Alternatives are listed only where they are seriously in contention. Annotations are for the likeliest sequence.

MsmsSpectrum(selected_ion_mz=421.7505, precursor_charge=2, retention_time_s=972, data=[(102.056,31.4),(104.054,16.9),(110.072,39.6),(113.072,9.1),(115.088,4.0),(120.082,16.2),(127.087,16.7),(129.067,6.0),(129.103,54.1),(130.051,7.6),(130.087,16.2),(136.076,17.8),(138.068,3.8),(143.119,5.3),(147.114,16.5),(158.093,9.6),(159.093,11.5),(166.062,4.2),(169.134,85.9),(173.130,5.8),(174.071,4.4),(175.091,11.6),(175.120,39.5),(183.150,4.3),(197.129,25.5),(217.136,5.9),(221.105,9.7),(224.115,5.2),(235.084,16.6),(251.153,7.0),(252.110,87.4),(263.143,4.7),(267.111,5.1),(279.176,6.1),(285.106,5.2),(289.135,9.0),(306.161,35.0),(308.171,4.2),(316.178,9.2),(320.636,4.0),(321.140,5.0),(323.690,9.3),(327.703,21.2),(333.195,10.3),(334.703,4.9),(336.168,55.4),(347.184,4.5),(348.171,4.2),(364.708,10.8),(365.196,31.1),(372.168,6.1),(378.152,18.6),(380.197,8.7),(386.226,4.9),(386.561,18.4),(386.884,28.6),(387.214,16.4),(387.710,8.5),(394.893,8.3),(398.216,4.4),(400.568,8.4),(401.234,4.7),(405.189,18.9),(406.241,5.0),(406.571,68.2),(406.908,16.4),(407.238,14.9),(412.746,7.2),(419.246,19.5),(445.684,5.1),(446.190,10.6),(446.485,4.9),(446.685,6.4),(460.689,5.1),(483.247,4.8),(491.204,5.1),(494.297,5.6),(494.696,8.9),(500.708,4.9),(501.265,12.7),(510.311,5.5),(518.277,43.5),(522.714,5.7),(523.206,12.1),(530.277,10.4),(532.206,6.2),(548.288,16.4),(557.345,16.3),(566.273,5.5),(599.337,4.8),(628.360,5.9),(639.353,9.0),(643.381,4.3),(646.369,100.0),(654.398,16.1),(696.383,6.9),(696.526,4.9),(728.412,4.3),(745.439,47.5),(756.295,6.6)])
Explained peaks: 129.103 y1-H2O, 130.087 y1-NH3, 147.114 y1, 159.093 imm(W), 169.134 a2, 197.129 b2, 323.690 y5²⁺, 333.195 y2, 364.708 y6-NH3²⁺, 372.168 internal GQW, 412.746 prec-H2O²⁺, 510.311 b5, 518.277 y4, 646.369 y5, 696.383 b6, 728.412 y6-NH3, 745.439 y6
Peptide call: PVKGQWK, 0.95
Modified residues: none; Calculated monoisotopic mass: 841.4810 Da; Mass error: +6.4 ppm; Matched intensity: 30%; Bond coverage: 5 of 6; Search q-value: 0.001; Observed mass: 841.486 Da; Residues the ladder does not order: G4-Q5

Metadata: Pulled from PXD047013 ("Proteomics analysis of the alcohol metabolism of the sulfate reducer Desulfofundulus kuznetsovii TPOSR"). The sample originates from Desulfofundulus sp. TPOSR. Sample details: strain: TPOSR (DSM 110707); genome: GCF_011393055.1; material: cells; treatment: methanol (20 mM) as electron donor; time: mid-exponential phase. The digest was prepared with trypsin. Instrument used: Orbitrap Exploris 480. Fragmentation used: HCD.